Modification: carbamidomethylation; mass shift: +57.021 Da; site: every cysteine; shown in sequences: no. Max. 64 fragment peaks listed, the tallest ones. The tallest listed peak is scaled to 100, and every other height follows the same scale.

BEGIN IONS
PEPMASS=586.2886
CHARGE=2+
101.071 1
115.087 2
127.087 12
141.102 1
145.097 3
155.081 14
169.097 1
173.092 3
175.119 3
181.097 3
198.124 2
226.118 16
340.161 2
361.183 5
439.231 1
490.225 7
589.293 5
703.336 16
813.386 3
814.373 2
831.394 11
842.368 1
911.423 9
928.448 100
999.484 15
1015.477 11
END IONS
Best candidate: ATAPQNVEGER (99%)
Mods: none
Molecular formula: C47H78N16O19
Theoretical neutral mass: 1170.5629 Da
Matched intensity: 87%
Bond coverage: 8 of 10
Precursor neutral mass: 1170.563 Da
Peak identities:
101.071: imm. Q
141.102: int(AP-CO)
145.097: a2
155.081: b2-H2O
169.097: int(AP)
173.092: b2
175.119: y1
226.118: b3-H2O
340.161: int(PQN)
361.183: y3
439.231: int(PQNV)
490.225: y4
589.293: y5
703.336: y6
813.386: y7-H2O
814.373: y7-NH3
831.394: y7
911.423: y8-NH3
928.448: y8
999.484: y9

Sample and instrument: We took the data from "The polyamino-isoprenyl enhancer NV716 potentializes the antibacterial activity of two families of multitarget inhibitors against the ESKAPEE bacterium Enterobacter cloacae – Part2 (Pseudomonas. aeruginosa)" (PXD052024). Taxon: Pseudomonas aeruginosa BWHPSA046. Sample details: strain: PAO1; material: total cell lysate; extract: streptavidin enrichment of desthiobiotin-clicked proteins. The digesting enzyme was trypsin. Instrument: Q Exactive Plus. Fragments with a clear isotope pattern were recalculated as singly charged ions.